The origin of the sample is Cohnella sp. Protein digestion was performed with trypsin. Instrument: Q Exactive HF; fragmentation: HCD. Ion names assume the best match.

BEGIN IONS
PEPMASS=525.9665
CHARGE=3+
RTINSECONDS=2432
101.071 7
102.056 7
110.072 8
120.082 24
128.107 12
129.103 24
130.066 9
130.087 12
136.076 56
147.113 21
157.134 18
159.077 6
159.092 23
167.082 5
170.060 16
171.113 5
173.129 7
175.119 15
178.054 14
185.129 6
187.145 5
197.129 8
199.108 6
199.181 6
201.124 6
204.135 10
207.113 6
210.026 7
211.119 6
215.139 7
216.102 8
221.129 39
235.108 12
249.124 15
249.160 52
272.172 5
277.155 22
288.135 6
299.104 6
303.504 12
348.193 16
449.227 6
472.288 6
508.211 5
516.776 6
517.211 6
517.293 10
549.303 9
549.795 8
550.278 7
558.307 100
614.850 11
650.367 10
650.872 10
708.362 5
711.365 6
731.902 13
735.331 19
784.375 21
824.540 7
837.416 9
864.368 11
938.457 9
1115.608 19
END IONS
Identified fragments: y1 (147.113); y2 (204.135); y10 (1115.608); y10²⁺ (558.307); y11²⁺ (614.850); y12²⁺ (650.367); y13²⁺ (731.902); b2 (277.155); b3 (348.193); y1-H2O (129.103); y1-NH3 (130.087); y10-H2O²⁺ (549.303); y10-NH3²⁺ (549.795); a2 (249.160); int. AI-CO (157.134); int. PT-CO (171.113); int. AI (185.129); int. IT-CO (187.145); int. IT-H2O (197.129); int. PT (199.108); int. YA-CO (207.113); int. IT (215.139); int. YA (235.108); imm(Q) (101.071); imm(E) (102.056); imm(Y) (136.076); y12²⁺+i (650.872)
Proposed peptide: LYAIPTNKEITQGK
Certainty: high
Mods: none
Formula: C71H118N18O22
Theoretical neutral mass: 1574.8668 Da
Precursor error: +6.9 ppm
Cleavages seen: 6 of 13
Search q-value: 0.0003
Protein match: ABC transporter substrate-binding protein (KB449_19570, A0ABT6TMN1)
Residues: 178-191
Precursor neutral mass: 1574.878 Da
Order not fixed by the main ion series: P5-Q12